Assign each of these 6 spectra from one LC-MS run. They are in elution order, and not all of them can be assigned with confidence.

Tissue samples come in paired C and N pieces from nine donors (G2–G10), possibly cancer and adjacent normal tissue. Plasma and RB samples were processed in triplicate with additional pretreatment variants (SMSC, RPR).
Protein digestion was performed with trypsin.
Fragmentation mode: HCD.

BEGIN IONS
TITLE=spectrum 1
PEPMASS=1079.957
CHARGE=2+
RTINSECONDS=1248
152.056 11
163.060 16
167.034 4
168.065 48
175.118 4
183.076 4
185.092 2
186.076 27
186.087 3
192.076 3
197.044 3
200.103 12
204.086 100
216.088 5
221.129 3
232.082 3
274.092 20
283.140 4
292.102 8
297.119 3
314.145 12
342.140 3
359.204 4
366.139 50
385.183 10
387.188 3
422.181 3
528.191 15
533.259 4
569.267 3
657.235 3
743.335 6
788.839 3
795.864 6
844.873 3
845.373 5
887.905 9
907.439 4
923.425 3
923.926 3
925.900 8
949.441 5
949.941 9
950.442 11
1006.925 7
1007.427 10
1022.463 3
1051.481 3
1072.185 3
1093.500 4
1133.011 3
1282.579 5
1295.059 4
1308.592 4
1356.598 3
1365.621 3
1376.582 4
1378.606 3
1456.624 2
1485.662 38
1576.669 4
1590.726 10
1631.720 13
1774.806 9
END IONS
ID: TFAEAQNVC(cam)SR carrying about 876 Da of N-glycan of unsettled composition
Confidence: 0.90
Marked peaks: [(175.118, "y1+ +R"), (422.181, "y3+ +C(cam)S"), (221.129, "a2+"), (168.065, "HexNAc-2H2O oxonium"), (186.076, "HexNAc-H2O oxonium"), (204.086, "HexNAc oxonium"), (366.139, "HexHexNAc oxonium"), (528.191, "Hex2HexNAc oxonium"), (743.335, "Y1++"), (844.873, "Y2++"), (925.900, "Y3++"), (1006.925, "Y4++"), (1282.579, "Y0+"), (1485.662, "Y1+"), (1631.720, "Y1+Fuc+"), (200.103, "internal AQ"), (314.145, "internal AQN"), (845.373, "Y2++ M+1"), (1007.427, "Y4++ M+1")]

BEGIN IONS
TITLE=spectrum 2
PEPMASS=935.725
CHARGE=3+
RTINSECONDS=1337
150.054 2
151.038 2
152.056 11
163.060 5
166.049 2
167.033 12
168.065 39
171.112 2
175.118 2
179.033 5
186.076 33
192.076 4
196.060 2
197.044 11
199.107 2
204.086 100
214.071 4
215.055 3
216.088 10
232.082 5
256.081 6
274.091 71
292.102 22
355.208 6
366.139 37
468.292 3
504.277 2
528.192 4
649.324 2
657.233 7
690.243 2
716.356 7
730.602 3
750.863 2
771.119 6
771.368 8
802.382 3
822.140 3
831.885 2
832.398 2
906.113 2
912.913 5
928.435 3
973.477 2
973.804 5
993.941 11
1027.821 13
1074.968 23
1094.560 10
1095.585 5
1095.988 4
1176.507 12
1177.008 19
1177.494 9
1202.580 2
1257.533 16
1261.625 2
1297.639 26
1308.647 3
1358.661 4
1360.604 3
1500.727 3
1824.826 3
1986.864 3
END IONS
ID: N(HexNAc3Hex5NeuAc1)YSYVIHAK
Confidence: 0.90
Modifications: an N-glycan of composition HexNAc3Hex5NeuAc1 on N1; Cleavages seen: 2 of 8; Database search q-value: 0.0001
Marked peaks: [(355.208, "y3+ +HAK"), (468.292, "y4+ +I"), (168.065, "HexNAc-2H2O oxonium"), (186.076, "HexNAc-H2O oxonium"), (204.086, "HexNAc oxonium"), (274.091, "NeuAc-H2O oxonium"), (292.102, "NeuAc oxonium"), (366.139, "HexHexNAc oxonium"), (528.192, "Hex2HexNAc oxonium"), (649.324, "Y1++"), (657.233, "HexHexNAcNeuAc oxonium"), (750.863, "Y2++"), (831.885, "Y3++"), (912.913, "Y4++"), (993.941, "Y5++"), (1094.560, "Y0+"), (1297.639, "Y1+"), (1500.727, "Y2+"), (1824.826, "Y4+"), (1986.864, "Y5+")]

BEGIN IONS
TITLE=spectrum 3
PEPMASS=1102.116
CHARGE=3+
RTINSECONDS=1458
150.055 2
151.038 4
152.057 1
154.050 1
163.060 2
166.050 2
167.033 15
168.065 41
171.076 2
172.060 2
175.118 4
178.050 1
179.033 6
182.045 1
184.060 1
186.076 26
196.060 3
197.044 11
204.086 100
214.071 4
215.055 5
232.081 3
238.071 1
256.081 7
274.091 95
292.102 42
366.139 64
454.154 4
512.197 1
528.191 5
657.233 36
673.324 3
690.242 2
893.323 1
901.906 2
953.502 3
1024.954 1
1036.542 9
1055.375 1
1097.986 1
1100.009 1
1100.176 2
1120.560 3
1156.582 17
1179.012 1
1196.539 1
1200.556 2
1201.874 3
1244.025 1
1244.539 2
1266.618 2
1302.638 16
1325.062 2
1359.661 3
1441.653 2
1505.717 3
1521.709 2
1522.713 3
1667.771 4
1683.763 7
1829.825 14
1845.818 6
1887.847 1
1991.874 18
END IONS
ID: not identified

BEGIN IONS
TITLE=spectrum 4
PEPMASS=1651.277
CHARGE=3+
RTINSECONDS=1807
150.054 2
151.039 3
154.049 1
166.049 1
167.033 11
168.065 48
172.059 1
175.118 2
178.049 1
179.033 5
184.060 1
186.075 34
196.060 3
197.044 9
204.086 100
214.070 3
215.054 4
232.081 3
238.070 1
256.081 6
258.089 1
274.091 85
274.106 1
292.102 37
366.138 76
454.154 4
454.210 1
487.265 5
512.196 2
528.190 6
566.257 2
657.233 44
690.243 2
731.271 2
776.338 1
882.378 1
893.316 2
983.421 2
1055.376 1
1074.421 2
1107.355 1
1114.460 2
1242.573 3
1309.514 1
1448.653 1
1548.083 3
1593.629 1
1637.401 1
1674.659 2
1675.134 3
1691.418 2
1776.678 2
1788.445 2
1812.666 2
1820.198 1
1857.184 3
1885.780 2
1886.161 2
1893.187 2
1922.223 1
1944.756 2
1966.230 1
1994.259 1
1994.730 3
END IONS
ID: unassigned

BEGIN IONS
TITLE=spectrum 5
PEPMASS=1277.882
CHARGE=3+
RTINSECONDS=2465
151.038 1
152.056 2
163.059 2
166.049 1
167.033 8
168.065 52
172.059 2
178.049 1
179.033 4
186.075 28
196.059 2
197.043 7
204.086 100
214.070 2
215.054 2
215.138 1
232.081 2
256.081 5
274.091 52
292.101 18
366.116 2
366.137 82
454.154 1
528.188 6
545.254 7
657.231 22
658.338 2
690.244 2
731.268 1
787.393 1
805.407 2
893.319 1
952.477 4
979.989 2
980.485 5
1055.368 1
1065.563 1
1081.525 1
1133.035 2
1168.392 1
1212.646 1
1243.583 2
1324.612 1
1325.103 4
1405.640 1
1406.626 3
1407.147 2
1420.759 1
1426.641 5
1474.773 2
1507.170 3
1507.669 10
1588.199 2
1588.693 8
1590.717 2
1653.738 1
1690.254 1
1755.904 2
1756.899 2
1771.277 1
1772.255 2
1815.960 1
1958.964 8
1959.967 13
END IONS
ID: YLGN(HexNAc4Hex6NeuAc1)ATAIFFLPDEGK
Confidence: 0.90
Modifications: an N-glycan of composition HexNAc4Hex6NeuAc1 on N4; Cleavages seen: 5 of 15; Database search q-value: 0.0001
Marked peaks: [(545.254, "y5+"), (658.338, "y6+ +L"), (805.407, "y7+ +F"), (952.477, "y8+ +F"), (1065.563, "y9+ +I"), (787.393, "b8-NH3+"), (1081.525, "b10-NH3+"), (168.065, "HexNAc-2H2O oxonium"), (186.075, "HexNAc-H2O oxonium"), (204.086, "HexNAc oxonium"), (274.091, "NeuAc-H2O oxonium"), (292.101, "NeuAc oxonium"), (366.137, "HexHexNAc oxonium"), (528.188, "Hex2HexNAc oxonium"), (657.231, "HexHexNAcNeuAc oxonium"), (979.989, "Y1++"), (1243.583, "Y4++"), (1324.612, "Y5++"), (1755.904, "Y0+"), (1958.964, "Y1+"), (980.485, "Y1++ M+1"), (1325.103, "Y5++ M+1"), (1756.899, "Y0+ M+1"), (1959.967, "Y1+ M+1")]

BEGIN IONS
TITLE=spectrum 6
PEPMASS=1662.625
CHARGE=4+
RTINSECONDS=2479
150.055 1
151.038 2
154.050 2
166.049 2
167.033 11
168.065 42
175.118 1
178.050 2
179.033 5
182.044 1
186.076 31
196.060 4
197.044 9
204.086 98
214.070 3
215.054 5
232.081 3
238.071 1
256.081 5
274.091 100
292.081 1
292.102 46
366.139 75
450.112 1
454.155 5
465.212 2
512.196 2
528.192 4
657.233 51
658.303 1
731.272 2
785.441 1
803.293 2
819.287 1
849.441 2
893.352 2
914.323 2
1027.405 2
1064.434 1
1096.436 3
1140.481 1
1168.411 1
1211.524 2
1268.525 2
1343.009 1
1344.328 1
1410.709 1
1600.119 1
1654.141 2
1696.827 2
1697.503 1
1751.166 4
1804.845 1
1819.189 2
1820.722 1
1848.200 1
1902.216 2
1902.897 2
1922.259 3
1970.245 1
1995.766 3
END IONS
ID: C(cam)EC(cam)PFGYILAGNEC(cam)VDTDEC(cam)SVGNPC(cam)GNGTC(cam)K plus an N-glycan of composition HexNAc5Hex6Fuc1NeuAc3 (+3007.058 Da), site not determined
Confidence: 0.90
Marked peaks: [(465.212, "y4+"), (893.352, "y8+"), (1064.434, "y10+ +GN"), (450.112, "b3+ +C(cam)EC(cam)"), (914.323, "b7+"), (1027.405, "b8+ +I"), (1140.481, "b9+ +L"), (1211.524, "b10+ +A"), (1268.525, "b11+ +G"), (819.287, "y15-NH3++"), (168.065, "HexNAc-2H2O oxonium"), (186.076, "HexNAc-H2O oxonium"), (204.086, "HexNAc oxonium"), (274.091, "NeuAc-H2O oxonium"), (292.102, "NeuAc oxonium"), (366.139, "HexHexNAc oxonium"), (512.196, "HexHexNAcFuc oxonium"), (528.192, "Hex2HexNAc oxonium"), (657.233, "HexHexNAcNeuAc oxonium"), (1820.722, "Y0++"), (1922.259, "Y1++")]